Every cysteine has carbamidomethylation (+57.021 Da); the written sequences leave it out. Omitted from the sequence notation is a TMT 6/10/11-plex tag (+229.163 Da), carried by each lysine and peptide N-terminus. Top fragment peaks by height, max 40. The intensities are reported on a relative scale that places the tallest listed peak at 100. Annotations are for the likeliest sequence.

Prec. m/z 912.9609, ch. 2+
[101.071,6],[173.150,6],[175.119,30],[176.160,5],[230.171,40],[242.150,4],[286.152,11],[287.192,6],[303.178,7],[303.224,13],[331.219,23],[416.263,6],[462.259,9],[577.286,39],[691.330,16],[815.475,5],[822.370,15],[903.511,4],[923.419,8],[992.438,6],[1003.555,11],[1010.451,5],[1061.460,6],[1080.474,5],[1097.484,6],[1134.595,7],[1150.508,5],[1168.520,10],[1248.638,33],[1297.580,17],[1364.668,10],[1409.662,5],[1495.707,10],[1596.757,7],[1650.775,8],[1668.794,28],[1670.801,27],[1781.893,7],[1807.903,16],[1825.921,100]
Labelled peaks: y1 +R (175.119), y2 +Q (303.178), y3 +I (416.263), y7 (815.475), y9 +TS (1003.555), y10 +M (1134.595), y11 +N (1248.638), b1 +T (331.219), b2 +M (462.259), b3 +D (577.286), b4 +N (691.330), b5 +M (822.370), b6 +T (923.419), b7 +S (1010.451), b8 +S (1097.484), b9 +A (1168.520), b11 +QI (1409.662), y2-NH3 (286.152), b7-H2O (992.438), b9-H2O (1150.508), a1 (303.224), internal QI (242.150), imm(Q) (101.071), intact tag (230.171)
Hits:
1) TMDNMTSSAQIIQR | 99%
Modified residues: only the fixed ones | Calculated mass: 1823.9073 Da | Error: -0.0 ppm | Bond coverage: 12 of 13 | Precursor neutral mass: 1823.907 Da

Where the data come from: The origin of the sample is Homo sapiens. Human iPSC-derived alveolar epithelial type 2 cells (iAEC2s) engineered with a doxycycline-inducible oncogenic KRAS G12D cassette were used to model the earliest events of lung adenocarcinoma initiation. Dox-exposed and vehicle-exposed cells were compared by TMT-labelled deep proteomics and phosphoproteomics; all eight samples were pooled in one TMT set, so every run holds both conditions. Recorded for this sample: strain: iPSC line with NKX2-1 GFP and SFTPC tdTomato reporters; material: iPSC-derived alveolar epithelial type 2 cells; genotype: doxycycline-inducible KRAS G12D in AAVS1; extract: whole proteome; tmt mix: doxycycline vs vehicle. Cleavage enzyme: trypsin. Spectrometer: Q Exactive HF-X. These are deconvoluted peaks, so an ion of higher charge, the precursor included, can appear at its 1+ m/z.